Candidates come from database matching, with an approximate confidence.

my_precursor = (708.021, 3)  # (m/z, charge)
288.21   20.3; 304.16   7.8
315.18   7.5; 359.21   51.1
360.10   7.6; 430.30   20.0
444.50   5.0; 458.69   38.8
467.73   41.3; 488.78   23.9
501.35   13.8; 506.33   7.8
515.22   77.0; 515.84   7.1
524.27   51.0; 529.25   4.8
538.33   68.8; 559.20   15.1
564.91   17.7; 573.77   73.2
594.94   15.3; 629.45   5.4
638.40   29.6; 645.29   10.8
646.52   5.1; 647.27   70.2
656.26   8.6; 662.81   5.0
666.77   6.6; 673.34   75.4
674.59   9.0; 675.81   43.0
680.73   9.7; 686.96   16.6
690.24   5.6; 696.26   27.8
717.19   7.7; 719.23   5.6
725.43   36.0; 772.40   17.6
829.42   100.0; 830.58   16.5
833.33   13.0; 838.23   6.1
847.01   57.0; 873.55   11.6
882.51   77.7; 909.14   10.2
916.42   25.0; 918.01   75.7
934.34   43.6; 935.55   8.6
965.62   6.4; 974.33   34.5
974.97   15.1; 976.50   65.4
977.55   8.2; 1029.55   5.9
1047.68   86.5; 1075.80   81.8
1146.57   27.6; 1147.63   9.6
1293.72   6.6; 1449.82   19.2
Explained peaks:
288.21: y2
359.21: y3
430.30: y4
559.20: y5
673.34: y6
772.40: y7
829.42: y8
976.50: y9
488.78: y9++
538.33: y10++
594.94: y11++
645.29: y12++
719.23: b4
833.33: b5
934.34: b6
467.73: b6++
524.27: b7++
1146.57: b8
573.77: b8++
1293.72: b9
647.27: b9++
675.81: b10++
1449.82: b11
725.43: b11++
847.01: b13++
882.51: b14++
918.01: b15++
974.33: b16++
656.26: y6-NH3
529.25: y10-H2O++
916.42: b6-H2O
1029.55: b7-H2O
564.91: b8-H2O++
638.40: b9-H2O++
666.77: b10-H2O++
873.55: b14-H2O++
909.14: b15-H2O++
965.62: b16-H2O++
360.10: y3 isotope
830.58: y8 isotope
977.55: y9 isotope
1147.63: b8 isotope
Proposed peptides: {"[+229.1629]-DVC[+57.0215]DNTIVM[+15.9949]GVNEAALR": "99%"}
Calculated monoisotopic mass: 2121.0397 Da | Matched intensity: 74% | Backbone bonds with an ion: 13 of 16 | From protein: Glyceraldehyde-3-phosphate dehydrogenase (GAPDH3, A0SNX1) | Location: 140-156 | Species: Paratrimastix pyriformis | Order not shown by the fragments: D1-D4

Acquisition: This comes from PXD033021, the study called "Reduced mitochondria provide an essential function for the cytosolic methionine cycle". Taxon: Paratrimastix pyriformis. The study maps the subcellular proteome of the free-living anaerobic flagellate Paratrimastix pyriformis, which has reduced mitochondria, using LOPIT. Differential centrifugation fractions were TMT-labelled, pooled into one multiplex and split into high-pH reversed-phase fractions, to assign proteins to organelles including those of one-carbon folate metabolism. Protein digestion was performed with trypsin. Data were collected with CID fragmentation on Orbitrap Fusion. The fragment scans are low resolution (about ±0.5 m/z).